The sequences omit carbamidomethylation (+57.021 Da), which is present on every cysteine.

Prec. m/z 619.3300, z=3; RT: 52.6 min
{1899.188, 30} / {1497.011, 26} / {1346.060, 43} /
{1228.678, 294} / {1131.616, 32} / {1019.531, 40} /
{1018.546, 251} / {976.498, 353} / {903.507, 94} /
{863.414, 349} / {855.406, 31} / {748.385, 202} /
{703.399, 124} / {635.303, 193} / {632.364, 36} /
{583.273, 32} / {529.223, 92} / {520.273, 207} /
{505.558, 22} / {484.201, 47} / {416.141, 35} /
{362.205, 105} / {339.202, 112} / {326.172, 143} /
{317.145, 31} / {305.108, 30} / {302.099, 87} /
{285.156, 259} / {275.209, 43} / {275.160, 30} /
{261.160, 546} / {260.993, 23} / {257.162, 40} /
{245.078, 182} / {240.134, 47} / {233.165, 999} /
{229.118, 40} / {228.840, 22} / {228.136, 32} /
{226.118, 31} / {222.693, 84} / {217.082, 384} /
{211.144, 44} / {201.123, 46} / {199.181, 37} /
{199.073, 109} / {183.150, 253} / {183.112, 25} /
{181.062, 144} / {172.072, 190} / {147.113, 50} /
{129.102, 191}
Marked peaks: 147.113: y(1) +K, 275.209: y(2) +K, 632.364: y(5) +EEV, 703.399: y(6) +A, 903.507: y(8) +SL, 1018.546: y(9) +D, 1131.616: y(10) +I, 1228.678: y(11) +P, 245.078: b(2) +DE, 302.099: b(3) +G, 416.141: b(4) +N, 529.223: b(5) +L, 129.102: y(1)-H2O, 217.082: a(2), 285.156: internal-GNL, 326.172: internal-PID
Best match: DEGNLVPIDSLAEEVKK (high)
Formula: C80H134N20O30; Calculated mass: 1854.9575 Da; Precursor error: +5.8 ppm; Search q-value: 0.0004; Protein: Histidine--tRNA ligase, mitochondrial (SMACR_05873, A0A8S8ZJA7); Residues: 519-535
Looks chimeric with: FLIDLDGTTNK/2 at m/z 618.83, with 261.160: b(2), 362.205: y(3), 520.273: y(5), 635.303: y(6), 748.385: y(7), 863.414: y(8), 976.498: b(9)

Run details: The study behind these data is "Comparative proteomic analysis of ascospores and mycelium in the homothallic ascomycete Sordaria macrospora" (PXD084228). The material is from Sordaria macrospora. Enzymatic digestion was performed using trypsin. Acquisition: HCD on Q Exactive HF.